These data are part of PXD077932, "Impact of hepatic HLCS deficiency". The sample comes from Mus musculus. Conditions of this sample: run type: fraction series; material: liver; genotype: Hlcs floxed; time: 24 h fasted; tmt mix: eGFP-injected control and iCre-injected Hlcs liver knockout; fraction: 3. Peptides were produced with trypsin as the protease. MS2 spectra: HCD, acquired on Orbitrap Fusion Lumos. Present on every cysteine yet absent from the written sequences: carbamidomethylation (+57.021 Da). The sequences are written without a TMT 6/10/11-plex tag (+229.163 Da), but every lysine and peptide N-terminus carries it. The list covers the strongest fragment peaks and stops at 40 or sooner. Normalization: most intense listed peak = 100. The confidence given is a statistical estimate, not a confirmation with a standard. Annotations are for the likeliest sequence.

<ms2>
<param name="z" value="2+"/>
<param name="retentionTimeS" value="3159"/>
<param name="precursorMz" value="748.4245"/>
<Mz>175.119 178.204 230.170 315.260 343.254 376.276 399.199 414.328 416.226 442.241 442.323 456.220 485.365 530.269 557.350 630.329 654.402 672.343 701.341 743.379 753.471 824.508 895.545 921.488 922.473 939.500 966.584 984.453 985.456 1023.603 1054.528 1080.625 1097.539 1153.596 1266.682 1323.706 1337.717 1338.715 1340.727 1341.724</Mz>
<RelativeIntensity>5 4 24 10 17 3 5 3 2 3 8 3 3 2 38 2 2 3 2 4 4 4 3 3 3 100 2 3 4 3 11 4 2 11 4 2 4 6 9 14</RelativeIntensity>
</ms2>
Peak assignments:
y(1) +R	175.119
y(4) +PGS	416.226
y(6) +GG	530.269
y(8) +AA	672.343
y(9) +A	743.379
y(11) +PV	939.500
y(12) +D	1054.528
y(13) +V	1153.596
b(1) +L	343.254
b(2) +V	442.323
b(3) +D	557.350
b(4) +P	654.402
b(5) +V	753.471
b(6) +A	824.508
b(7) +A	895.545
b(8) +A	966.584
b(9) +G	1023.603
b(10) +G	1080.625
y(4)-NH3	399.199
y(5)-NH3	456.220
y(11)-H2O	921.488
y(11)-NH3	922.473
a(1)	315.260
a(2)	414.328
tag ion	230.170
Leading candidate: LVDPVAAAGGPGSR
Posterior probability: 0.99
Other possibilities: -
PTMs: only the fixed ones
Molecular formula: C62[13C]4H111N18[15N]O20
Theoretical neutral mass: 1494.8357 Da
Precursor error: -0.9 ppm
Intensity explained: 81%
Bond coverage: 11 of 13
Protein: CD2 antigen cytoplasmic tail-binding protein 2 (Cd2bp2, Q9CWK3)
Organism: Mus musculus